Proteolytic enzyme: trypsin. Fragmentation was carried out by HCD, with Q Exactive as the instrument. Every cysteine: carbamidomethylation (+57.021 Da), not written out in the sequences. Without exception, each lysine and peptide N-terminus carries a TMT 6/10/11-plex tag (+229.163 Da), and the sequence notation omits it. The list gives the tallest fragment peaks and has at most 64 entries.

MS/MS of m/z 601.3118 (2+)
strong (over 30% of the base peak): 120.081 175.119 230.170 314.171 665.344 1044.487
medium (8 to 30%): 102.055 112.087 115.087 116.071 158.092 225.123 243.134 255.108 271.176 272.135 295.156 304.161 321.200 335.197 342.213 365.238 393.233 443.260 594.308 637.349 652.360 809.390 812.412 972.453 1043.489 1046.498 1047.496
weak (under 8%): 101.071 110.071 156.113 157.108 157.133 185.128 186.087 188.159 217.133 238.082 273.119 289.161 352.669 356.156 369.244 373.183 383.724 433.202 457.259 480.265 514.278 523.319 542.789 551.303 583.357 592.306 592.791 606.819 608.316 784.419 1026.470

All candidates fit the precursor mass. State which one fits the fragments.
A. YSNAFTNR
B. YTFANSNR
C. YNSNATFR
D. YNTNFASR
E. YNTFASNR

A, which is YSNAFTNR.

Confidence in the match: 99%
Fragment assignments:
- 112.087: imm. R-17
- 120.081: imm. F
- 157.108: y1-18
- 158.092: y1-17
- 175.119: y1
- 230.170: cleaved tag
- 255.108: int SNA-18
- 272.135: y2-17
- 273.119: int SNA
- 289.161: y2
- 365.238: a1
- 373.183: y3-17
- 393.233: b1
- 480.265: b2
- 592.306: precursor-18^2
- 594.308: b3
- 608.316: y5
- 637.349: a4
- 665.344: b4
- 784.419: a5
- 809.390: y7
- 812.412: b5